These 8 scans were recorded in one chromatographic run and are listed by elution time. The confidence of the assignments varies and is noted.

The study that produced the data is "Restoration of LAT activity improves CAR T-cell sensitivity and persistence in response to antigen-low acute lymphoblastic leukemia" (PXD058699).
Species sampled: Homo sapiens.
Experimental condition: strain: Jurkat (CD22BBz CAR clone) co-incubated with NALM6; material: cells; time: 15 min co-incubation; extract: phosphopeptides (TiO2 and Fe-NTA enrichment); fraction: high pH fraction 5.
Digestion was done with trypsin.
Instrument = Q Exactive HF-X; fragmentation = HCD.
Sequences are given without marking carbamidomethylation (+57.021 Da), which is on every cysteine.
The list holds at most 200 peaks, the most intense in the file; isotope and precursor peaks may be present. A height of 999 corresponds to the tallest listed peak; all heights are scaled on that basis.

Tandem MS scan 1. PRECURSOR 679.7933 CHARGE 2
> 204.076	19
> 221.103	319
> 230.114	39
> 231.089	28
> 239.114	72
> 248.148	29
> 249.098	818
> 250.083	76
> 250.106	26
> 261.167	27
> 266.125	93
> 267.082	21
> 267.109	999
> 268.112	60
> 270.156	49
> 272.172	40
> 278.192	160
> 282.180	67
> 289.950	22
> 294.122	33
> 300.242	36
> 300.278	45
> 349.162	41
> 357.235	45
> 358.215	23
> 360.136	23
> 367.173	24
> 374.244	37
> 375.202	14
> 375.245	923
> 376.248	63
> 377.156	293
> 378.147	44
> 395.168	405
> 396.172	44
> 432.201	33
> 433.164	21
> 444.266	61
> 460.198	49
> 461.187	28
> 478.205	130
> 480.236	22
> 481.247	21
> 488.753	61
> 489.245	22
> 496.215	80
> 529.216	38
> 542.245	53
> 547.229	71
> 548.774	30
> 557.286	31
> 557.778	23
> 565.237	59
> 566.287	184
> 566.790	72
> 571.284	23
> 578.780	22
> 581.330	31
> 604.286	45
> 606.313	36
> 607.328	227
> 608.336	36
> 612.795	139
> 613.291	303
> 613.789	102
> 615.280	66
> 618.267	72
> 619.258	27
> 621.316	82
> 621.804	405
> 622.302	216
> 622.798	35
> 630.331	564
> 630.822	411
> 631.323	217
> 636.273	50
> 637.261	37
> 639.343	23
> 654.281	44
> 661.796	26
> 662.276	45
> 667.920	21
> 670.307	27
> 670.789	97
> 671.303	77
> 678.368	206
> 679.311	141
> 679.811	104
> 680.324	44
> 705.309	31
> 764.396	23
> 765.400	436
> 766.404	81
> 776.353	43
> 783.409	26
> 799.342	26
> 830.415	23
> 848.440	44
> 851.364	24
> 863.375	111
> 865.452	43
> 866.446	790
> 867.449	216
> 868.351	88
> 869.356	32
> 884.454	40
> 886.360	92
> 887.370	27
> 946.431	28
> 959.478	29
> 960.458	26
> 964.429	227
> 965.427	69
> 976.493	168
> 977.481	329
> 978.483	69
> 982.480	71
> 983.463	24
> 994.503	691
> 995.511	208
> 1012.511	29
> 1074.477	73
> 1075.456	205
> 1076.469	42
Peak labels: 278.192 = y2, 375.245 = y3, 542.245 = y4, 705.309 = y5, 776.353 = y6, 863.375 = y7, 964.429 = y8, 615.280 = y10 2+, 267.109 = b2, 395.168 = b3, 496.215 = b4, 654.281 = b6, 261.167 = y2-NH3, 357.235 = y3-H2O, 358.215 = y3-NH3, 444.266 = y4-H3PO4, 607.328 = y5-H3PO4, 765.400 = y7-H3PO4, 866.446 = y8-H3PO4, 994.503 = y9-H3PO4, 1074.477 = y9-H2O, 1075.456 = y9-NH3, 566.287 = y10-H3PO4 2+, 249.098 = b2-H2O, 377.156 = b3-H2O, 478.205 = b4-H2O, 565.237 = b5-H2O, 636.273 = b6-H2O, 637.261 = b6-NH3, 799.342 = b7-H2O, 886.360 = b8-H3PO4, 239.114 = a2, 367.173 = a3, 670.789 = precursor-H2O 2+, 230.114 = internal QT, 266.125 = internal HQ, 268.112 = b2 isotope, 376.248 = y3 isotope, 396.172 = b3 isotope, 566.790 = y10-H3PO4 2+ isotope, 608.336 = y5-H3PO4 isotope, 766.404 = y7-H3PO4 isotope, 867.449 = y8-H3PO4 isotope, 887.370 = b8-H3PO4 isotope, 965.427 = y8 isotope, 995.511 = y9-H3PO4 isotope
Leading candidate: EHQTSAYS[Phospho]PPR[Label:13C(6)] (99%)

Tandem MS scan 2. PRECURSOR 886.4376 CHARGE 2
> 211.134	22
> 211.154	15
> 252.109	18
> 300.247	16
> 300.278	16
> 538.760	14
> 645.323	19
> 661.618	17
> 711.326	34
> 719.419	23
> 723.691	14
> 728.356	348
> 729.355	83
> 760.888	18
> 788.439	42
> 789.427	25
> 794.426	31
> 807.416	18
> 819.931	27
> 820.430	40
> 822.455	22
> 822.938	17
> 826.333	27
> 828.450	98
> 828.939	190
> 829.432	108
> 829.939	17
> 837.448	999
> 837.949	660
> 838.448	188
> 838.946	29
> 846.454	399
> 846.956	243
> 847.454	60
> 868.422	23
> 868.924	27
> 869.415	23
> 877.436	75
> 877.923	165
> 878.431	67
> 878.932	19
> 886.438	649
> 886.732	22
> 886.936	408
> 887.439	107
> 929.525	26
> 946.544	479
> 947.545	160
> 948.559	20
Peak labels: 946.544 = y9, 760.888 = y14 2+, 252.109 = b2, 645.323 = b6, 826.333 = b7, 929.525 = y9-NH3, 728.356 = b7-H3PO4, 837.448 = precursor-H3PO4 2+, 877.436 = precursor-H2O 2+, 877.923 = precursor-NH3 2+, 886.438 = precursor 2+, 729.355 = b7-H3PO4 isotope, 837.949 = precursor-H3PO4 2+ isotope, 838.448 = precursor-H3PO4 2+ 2nd isotope, 838.946 = precursor-H3PO4 2+ 3rd isotope, 878.431 = precursor-NH3 2+ isotope, 878.932 = precursor-NH3 2+ 2nd isotope, 886.936 = precursor 2+ isotope, 887.439 = precursor 2+ 2nd isotope, 947.545 = y9 isotope
Leading candidate: NHSGSR[Label:13C(6)]T[Phospho]PPVALNSSR[Label:13C(6)] (30%) or anything else (70%)

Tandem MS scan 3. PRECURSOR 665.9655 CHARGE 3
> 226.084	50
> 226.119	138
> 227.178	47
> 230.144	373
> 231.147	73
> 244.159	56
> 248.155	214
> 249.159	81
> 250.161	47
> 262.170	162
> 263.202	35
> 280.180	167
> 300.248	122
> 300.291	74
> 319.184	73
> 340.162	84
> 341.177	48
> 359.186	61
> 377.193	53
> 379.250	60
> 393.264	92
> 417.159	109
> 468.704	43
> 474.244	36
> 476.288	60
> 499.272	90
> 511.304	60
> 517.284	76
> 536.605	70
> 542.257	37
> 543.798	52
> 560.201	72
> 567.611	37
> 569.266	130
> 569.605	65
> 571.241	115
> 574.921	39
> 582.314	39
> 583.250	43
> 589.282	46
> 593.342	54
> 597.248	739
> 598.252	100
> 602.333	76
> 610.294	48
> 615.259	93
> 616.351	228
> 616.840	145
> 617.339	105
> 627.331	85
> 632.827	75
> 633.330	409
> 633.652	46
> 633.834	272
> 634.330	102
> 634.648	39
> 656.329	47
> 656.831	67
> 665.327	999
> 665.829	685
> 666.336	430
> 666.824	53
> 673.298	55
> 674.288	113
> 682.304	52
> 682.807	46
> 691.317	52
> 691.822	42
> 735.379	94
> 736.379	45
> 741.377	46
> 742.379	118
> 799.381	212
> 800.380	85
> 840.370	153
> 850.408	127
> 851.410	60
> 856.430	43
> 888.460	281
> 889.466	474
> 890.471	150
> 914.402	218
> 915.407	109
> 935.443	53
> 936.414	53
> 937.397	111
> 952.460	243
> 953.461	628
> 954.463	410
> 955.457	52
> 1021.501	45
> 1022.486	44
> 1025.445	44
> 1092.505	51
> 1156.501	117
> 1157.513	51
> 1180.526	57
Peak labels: 280.180 = y2, 379.250 = y3, 627.331 = y5, 799.381 = y7, 914.402 = y8, 1156.501 = y10, 691.317 = y12 2+, 417.159 = b3, 615.259 = b5, 840.370 = b7, 262.170 = y2-H2O, 735.379 = y7-CH4SO, 850.408 = y8-CH4SO, 1025.445 = y9-NH3, 1092.505 = y10-CH4SO, 682.304 = y12-H2O 2+, 319.184 = b3-H3PO4, 517.284 = b5-H3PO4, 597.248 = b5-H2O, 856.430 = b8-H3PO4, 468.704 = b8-H2O 2+, 340.162 = internal PQN, 583.250 = internal PQNQD, 598.252 = b5-H2O isotope, 682.807 = y12-H2O 2+ isotope, 691.822 = y12 2+ isotope, 736.379 = y7-CH4SO isotope, 800.380 = y7 isotope, 851.410 = y8-CH4SO isotope, 915.407 = y8 isotope, 1157.513 = y10 isotope
Leading candidate: SR[Label:13C(6)]S[Phospho]PTPQNQDGDTM[Oxidation]VEK[Label:2H(4)] (85%) or S[Phospho]R[Label:13C(6)]SPTPQNQDGDTM[Oxidation]VEK[Label:2H(4)] (10%)
The doubt is over which residue is modified.

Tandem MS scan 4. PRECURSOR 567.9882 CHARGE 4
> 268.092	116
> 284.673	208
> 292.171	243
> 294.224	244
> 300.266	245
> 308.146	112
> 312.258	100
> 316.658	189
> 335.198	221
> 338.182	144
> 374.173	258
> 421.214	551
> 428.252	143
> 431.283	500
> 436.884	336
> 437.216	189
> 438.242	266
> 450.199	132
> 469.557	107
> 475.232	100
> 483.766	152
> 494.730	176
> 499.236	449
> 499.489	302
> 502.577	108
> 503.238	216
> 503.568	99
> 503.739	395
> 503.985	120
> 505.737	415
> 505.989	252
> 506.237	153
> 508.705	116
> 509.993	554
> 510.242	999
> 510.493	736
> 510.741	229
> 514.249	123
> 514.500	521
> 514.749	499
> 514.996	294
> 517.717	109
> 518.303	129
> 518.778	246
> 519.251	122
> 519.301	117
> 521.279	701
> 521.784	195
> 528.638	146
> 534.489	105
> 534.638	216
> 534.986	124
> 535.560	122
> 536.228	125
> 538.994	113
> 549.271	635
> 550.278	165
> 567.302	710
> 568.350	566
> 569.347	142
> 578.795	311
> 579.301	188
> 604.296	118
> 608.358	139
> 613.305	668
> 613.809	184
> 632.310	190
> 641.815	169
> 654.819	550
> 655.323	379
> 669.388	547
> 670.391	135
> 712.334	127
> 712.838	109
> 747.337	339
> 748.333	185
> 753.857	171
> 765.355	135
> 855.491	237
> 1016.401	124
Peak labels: 294.224 = y2, 431.283 = y3, 284.673 = y4 2+, 669.388 = y5, 335.198 = y5 2+, 855.491 = y7, 428.252 = y7 2+, 521.279 = y9 2+, 578.795 = y10 2+, 292.171 = b2, 421.214 = b3, 549.271 = b4, 483.766 = y8-H2O 2+, 613.305 = y11-H3PO4 2+, 632.310 = b5-H3PO4, 316.658 = b5-H3PO4 2+, 747.337 = b6-H3PO4, 374.173 = b6-H3PO4 2+, 338.182 = internal VTH, 521.784 = y9 2+ isotope, 550.278 = b4 isotope, 579.301 = y10 2+ isotope, 613.809 = y11-H3PO4 2+ isotope, 670.391 = y5 isotope
Leading candidate: R[Label:13C(6)]EEQT[Phospho]DTS[Phospho]DGESVTHHIR[Label:13C(6)] (85%) or R[Label:13C(6)]EEQT[Phospho]DT[Phospho]SDGESVTHHIR[Label:13C(6)] (10%) or R[Label:13C(6)]EEQTDT[Phospho]S[Phospho]DGESVTHHIR[Label:13C(6)] (5%)
The doubt is over which residue is modified.

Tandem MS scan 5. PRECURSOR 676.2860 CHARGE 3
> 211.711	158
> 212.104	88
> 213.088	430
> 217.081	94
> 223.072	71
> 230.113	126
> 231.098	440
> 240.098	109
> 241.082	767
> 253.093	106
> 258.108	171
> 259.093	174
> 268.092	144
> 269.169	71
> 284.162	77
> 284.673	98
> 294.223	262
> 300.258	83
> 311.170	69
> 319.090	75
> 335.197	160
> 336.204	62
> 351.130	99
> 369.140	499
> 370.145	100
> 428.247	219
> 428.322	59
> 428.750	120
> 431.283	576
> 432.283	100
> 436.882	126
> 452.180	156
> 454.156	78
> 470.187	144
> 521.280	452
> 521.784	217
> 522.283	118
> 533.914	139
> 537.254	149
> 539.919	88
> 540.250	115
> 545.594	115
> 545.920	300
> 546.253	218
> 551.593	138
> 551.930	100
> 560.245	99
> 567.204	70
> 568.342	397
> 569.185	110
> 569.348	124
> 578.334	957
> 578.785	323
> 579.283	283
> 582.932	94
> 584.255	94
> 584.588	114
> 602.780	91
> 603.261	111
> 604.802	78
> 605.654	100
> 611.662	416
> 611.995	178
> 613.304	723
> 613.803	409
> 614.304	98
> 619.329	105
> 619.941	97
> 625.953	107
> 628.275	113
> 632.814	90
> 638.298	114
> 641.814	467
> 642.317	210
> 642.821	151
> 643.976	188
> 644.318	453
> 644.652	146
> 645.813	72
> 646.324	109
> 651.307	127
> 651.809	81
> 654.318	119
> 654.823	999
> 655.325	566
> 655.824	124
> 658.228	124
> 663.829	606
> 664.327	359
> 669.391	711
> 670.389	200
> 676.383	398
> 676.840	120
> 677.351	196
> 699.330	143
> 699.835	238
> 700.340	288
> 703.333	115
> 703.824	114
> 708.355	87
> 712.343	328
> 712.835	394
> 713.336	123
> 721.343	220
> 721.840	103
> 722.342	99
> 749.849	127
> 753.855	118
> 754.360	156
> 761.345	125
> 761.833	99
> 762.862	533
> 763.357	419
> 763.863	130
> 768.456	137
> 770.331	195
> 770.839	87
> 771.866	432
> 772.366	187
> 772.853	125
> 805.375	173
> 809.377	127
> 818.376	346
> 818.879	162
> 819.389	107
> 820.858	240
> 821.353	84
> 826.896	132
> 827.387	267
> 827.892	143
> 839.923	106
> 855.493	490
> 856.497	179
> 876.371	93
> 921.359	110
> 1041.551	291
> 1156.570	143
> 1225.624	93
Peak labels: 294.223 = y2, 431.283 = y3, 568.342 = y4, 284.673 = y4 2+, 669.391 = y5, 335.197 = y5 2+, 768.456 = y6, 855.493 = y7, 428.247 = y7 2+, 1041.551 = y9, 521.280 = y9 2+, 1156.570 = y10, 578.785 = y10 2+, 770.331 = y13 2+, 820.858 = y14 2+, 259.093 = b2, 613.304 = y11-H3PO4 2+, 663.829 = y12-H3PO4 2+, 721.343 = y13-H3PO4 2+, 771.866 = y14-H3PO4 2+, 876.371 = y15-NH3 2+, 241.082 = b2-H2O, 369.140 = b3-H2O, 470.187 = b4-H2O, 231.098 = a2, 212.104 = internal QT-H2O, 217.081 = internal TD, 230.113 = internal QT, 240.098 = internal EQ-H2O, 258.108 = internal EQ, 370.145 = b3-H2O isotope, 428.750 = y7 2+ isotope, 432.283 = y3 isotope, 521.784 = y9 2+ isotope, 522.283 = y9 2+ 2nd isotope, 569.348 = y4 isotope, 579.283 = y10 2+ isotope, 613.803 = y11-H3PO4 2+ isotope, 614.304 = y11-H3PO4 2+ 2nd isotope, 664.327 = y12-H3PO4 2+ isotope, 670.389 = y5 isotope, 721.840 = y13-H3PO4 2+ isotope, 722.342 = y13-H3PO4 2+ 2nd isotope, 770.839 = y13 2+ isotope, 772.366 = y14-H3PO4 2+ isotope, 821.353 = y14 2+ isotope, 856.497 = y7 isotope
Leading candidate: EEQTDTS[Phospho]DGESVTHHIR[Label:13C(6)] (95%)

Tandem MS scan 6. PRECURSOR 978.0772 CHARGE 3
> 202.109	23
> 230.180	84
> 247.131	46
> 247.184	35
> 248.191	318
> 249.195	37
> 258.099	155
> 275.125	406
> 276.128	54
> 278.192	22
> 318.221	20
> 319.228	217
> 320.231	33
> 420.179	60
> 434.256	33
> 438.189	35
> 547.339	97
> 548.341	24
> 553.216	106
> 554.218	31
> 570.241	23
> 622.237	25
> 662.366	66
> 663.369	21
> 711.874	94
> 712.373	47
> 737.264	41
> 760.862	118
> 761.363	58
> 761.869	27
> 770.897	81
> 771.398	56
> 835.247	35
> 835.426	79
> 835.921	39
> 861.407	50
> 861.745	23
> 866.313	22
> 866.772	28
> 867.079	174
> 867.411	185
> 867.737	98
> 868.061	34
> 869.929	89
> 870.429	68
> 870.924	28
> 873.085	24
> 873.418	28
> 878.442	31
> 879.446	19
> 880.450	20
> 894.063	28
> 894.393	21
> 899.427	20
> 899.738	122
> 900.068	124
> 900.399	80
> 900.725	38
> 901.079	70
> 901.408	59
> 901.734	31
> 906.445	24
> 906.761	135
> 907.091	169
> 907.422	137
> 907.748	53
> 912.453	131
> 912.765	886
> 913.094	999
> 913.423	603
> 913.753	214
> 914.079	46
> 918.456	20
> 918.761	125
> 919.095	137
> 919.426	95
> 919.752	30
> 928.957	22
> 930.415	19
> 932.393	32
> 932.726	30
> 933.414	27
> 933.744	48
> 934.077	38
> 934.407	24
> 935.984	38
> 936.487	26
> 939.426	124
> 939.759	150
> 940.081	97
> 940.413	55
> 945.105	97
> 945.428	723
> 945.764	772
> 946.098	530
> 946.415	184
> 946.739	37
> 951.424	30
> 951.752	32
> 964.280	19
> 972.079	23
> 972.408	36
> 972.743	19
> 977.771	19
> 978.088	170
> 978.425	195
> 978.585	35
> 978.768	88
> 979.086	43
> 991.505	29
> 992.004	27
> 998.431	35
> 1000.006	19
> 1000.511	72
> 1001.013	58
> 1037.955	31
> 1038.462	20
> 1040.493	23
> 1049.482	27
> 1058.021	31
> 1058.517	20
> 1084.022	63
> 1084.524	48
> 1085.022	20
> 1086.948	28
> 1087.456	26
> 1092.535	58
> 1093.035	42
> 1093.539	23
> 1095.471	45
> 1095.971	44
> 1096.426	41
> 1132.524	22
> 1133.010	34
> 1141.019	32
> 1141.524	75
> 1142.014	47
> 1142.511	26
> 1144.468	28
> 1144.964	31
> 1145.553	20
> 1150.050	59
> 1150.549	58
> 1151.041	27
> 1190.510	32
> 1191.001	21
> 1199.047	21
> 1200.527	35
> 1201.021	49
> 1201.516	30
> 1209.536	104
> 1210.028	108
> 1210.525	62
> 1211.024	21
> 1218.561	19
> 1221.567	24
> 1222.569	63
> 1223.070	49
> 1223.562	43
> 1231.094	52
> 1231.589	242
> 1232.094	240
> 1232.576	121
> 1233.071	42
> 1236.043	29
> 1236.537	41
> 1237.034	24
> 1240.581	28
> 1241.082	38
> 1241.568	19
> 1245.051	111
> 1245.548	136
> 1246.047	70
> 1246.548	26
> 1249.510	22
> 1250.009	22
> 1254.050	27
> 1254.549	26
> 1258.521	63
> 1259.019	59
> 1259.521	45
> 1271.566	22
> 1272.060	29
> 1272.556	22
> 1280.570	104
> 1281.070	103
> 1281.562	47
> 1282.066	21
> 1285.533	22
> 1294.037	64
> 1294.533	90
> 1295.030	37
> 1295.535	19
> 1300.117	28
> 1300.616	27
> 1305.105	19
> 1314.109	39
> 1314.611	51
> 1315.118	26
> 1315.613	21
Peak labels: 248.191 = y2, 319.228 = y3, 434.256 = y4, 547.339 = y5, 662.366 = y6, 878.442 = y8, 770.897 = y14 2+, 835.426 = y15 2+, 1190.510 = y20 2+, 932.393 = y23 3+, 275.125 = b2, 438.189 = b3, 553.216 = b4, 835.247 = b6, 964.280 = b7, 230.180 = y2-H2O, 861.407 = y8-NH3, 869.929 = y16-H3PO4 2+, 935.984 = y17-H3PO4 2+, 1000.511 = y18-H3PO4 2+, 1040.493 = y18-H2O 2+, 1058.021 = y19-H3PO4 2+, 1141.524 = y20-H3PO4 2+, 1199.047 = y21-H3PO4 2+, 1280.570 = y22-H3PO4 2+, 420.179 = b3-H2O, 622.237 = b5-H3PO4, 737.264 = b6-H3PO4, 866.313 = b7-H3PO4, 998.431 = b8-H3PO4, 1086.948 = b18-H3PO4 2+, 1144.468 = b19-H3PO4 2+, 1258.521 = b21-H3PO4 2+, 1294.037 = b22-H3PO4 2+, 247.131 = a2, 945.428 = precursor-H3PO4 3+, 972.079 = precursor-H2O 3+, 249.195 = y2 isotope, 276.128 = b2 isotope, 320.231 = y3 isotope, 548.341 = y5 isotope, 554.218 = b4 isotope, 663.369 = y6 isotope, 771.398 = y14 2+ isotope, 835.921 = y15 2+ isotope, 870.429 = y16-H3PO4 2+ isotope, 870.924 = y16-H3PO4 2+ 2nd isotope, 879.446 = y8 isotope, 880.450 = y8 2nd isotope, 932.726 = y23 3+ isotope, 936.487 = y17-H3PO4 2+ isotope, 945.764 = precursor-H3PO4 3+ isotope, 946.098 = precursor-H3PO4 3+ 2nd isotope, 972.408 = precursor-H2O 3+ isotope, 972.743 = precursor-H2O 3+ 2nd isotope, 1001.013 = y18-H3PO4 2+ isotope, 1058.517 = y19-H3PO4 2+ isotope, 1087.456 = b18-H3PO4 2+ isotope, 1144.964 = b19-H3PO4 2+ isotope, 1191.001 = y20 2+ isotope, 1259.019 = b21-H3PO4 2+ isotope, 1259.521 = b21-H3PO4 2+ 2nd isotope, 1281.070 = y22-H3PO4 2+ isotope, 1281.562 = y22-H3PO4 2+ 2nd isotope, 1282.066 = y22-H3PO4 2+ 3rd isotope, 1294.533 = b22-H3PO4 2+ isotope, 1295.030 = b22-H3PO4 2+ 2nd isotope, 1295.535 = b22-H3PO4 2+ 3rd isotope
Leading candidate: HHYDS[Phospho]DEK[Label:2H(4)]S[Phospho]ETR[Label:13C(6)]ENGVTDDLDAPK[Label:2H(4)] (95%)

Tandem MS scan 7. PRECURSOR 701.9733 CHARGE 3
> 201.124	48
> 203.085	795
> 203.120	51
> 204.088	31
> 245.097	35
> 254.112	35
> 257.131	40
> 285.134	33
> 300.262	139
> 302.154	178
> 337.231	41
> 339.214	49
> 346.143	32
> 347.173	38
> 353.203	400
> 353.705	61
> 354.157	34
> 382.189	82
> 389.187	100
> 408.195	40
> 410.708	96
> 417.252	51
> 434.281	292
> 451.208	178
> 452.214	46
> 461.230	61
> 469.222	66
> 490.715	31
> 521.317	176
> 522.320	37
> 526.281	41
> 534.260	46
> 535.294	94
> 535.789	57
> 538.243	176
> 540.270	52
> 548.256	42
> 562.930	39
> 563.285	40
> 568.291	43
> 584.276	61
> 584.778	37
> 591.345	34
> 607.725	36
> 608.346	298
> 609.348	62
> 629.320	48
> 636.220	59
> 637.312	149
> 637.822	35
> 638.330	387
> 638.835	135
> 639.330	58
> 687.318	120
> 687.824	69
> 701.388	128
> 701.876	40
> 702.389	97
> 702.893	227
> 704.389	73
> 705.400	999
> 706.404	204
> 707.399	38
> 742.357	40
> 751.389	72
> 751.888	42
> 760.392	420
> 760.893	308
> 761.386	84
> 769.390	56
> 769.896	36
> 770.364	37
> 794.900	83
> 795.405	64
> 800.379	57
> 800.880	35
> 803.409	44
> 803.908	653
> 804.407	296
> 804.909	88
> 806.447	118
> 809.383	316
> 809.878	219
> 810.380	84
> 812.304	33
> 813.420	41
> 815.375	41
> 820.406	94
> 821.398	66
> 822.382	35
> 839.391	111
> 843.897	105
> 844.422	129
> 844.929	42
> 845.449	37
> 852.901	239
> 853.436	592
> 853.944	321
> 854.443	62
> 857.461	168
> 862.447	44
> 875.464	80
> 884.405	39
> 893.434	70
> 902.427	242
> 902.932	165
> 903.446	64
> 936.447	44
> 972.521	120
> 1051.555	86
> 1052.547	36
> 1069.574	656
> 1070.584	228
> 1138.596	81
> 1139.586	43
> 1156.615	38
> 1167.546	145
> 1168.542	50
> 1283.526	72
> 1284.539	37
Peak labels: 337.231 = y3, 434.281 = y4, 521.317 = y5, 608.346 = y6, 705.400 = y7, 353.203 = y7 2+, 806.447 = y8, 1167.546 = y11, 584.276 = y11 2+, 203.085 = b2, 302.154 = b3, 389.187 = b4, 770.364 = b7, 417.252 = y4-NH3, 875.464 = y9-H3PO4, 972.521 = y10-H3PO4, 1069.574 = y11-H3PO4, 535.294 = y11-H3PO4 2+, 687.318 = y13-H3PO4 2+, 809.383 = y15-H3PO4 2+, 852.901 = y16-H3PO4 2+, 902.427 = y17-H3PO4 2+, 839.391 = b8-H3PO4, 936.447 = b9-H3PO4, 285.134 = internal FH, 382.189 = internal PFH, 469.222 = internal SPFH, 204.088 = b2 isotope, 353.705 = y7 2+ isotope, 522.320 = y5 isotope, 584.778 = y11 2+ isotope, 609.348 = y6 isotope, 687.824 = y13-H3PO4 2+ isotope, 706.404 = y7 isotope, 809.878 = y15-H3PO4 2+ isotope, 810.380 = y15-H3PO4 2+ 2nd isotope, 902.932 = y17-H3PO4 2+ isotope, 1070.584 = y11-H3PO4 isotope, 1168.542 = y11 isotope
Leading candidate: AMVSPFHS[Phospho]PPS[Phospho]TPSSPGVR[Label:13C(6)] (95%)

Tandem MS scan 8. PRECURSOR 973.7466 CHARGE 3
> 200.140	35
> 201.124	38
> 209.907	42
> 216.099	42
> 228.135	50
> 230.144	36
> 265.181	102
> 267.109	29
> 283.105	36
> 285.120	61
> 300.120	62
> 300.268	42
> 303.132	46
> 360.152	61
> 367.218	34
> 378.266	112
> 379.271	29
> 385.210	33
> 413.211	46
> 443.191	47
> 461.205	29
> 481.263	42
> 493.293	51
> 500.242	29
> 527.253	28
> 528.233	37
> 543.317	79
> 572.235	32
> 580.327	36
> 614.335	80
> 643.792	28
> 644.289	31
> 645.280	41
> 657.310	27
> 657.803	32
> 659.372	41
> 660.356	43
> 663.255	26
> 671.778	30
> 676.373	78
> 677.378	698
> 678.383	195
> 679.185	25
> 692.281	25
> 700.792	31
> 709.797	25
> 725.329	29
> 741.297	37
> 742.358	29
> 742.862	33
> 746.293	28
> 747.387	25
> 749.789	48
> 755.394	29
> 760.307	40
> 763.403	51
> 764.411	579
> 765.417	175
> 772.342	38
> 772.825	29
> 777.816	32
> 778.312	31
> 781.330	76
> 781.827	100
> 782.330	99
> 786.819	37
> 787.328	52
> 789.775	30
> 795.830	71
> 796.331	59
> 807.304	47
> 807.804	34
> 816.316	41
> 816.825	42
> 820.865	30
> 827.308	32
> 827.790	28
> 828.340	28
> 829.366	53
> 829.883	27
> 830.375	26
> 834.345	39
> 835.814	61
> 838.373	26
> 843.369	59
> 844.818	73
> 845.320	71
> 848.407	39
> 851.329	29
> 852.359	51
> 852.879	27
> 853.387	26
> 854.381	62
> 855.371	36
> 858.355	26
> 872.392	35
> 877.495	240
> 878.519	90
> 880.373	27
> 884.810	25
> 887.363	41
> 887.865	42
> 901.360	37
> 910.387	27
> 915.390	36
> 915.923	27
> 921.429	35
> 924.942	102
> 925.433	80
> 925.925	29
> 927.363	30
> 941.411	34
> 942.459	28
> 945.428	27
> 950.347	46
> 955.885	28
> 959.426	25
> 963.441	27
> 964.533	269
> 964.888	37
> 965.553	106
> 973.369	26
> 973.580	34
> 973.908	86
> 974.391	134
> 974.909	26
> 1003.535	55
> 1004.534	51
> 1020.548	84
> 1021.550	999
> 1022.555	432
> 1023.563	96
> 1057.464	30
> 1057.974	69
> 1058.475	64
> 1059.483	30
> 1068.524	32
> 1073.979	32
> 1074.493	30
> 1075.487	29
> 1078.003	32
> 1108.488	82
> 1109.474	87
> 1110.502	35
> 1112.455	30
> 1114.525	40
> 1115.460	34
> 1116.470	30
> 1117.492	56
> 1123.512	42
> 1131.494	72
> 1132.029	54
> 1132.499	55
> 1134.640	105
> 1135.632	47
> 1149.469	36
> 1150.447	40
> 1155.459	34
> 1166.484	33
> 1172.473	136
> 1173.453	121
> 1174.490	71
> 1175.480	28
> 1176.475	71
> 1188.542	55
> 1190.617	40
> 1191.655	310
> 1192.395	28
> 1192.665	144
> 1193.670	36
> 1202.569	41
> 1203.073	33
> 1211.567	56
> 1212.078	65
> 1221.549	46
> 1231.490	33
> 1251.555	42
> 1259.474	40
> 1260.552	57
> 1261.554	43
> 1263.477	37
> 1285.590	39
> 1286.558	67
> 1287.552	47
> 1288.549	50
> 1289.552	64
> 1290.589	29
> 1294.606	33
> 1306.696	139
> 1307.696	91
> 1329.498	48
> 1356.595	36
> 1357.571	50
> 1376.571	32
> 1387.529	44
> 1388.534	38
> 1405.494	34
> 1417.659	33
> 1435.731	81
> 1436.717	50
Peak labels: 265.181 = y2, 378.266 = y3, 493.293 = y4, 580.327 = y5, 677.378 = y6, 764.411 = y7, 877.495 = y8, 964.533 = y9, 1021.550 = y10, 1134.640 = y11, 1191.655 = y12, 303.132 = b3, 360.152 = b4, 461.205 = b5, 659.372 = y6-H2O, 660.356 = y6-NH3, 747.387 = y7-NH3, 1003.535 = y10-H2O, 285.120 = b3-H2O, 443.191 = b5-H2O, 572.235 = b6-H2O, 848.407 = b9-H3PO4, 963.441 = b10-H3PO4, 1259.474 = b12-H3PO4, 1387.529 = b13-H3PO4, 200.140 = internal LN-CO, 201.124 = internal SL, 216.099 = internal SQ, 228.135 = internal LN, 300.120 = internal PSD, 385.210 = internal SLSP, 379.271 = y3 isotope, 678.383 = y6 isotope, 765.417 = y7 isotope, 1004.534 = y10-H2O isotope, 1022.555 = y10 isotope, 1023.563 = y10 2nd isotope, 1192.665 = y12 isotope, 1193.670 = y12 2nd isotope, 1388.534 = b13-H3PO4 isotope
Leading candidate: SSQGTES[Phospho]GK[Label:2H(4)]DS[Phospho]EQENGLGSLSPSDLNK[Label:2H(4)] (60%) or SSQGT[Phospho]ESGK[Label:2H(4)]DS[Phospho]EQENGLGSLSPSDLNK[Label:2H(4)] (25%) or SSQGT[Phospho]ES[Phospho]GK[Label:2H(4)]DSEQENGLGSLSPSDLNK[Label:2H(4)] (5%)
The doubt is over which residue is modified.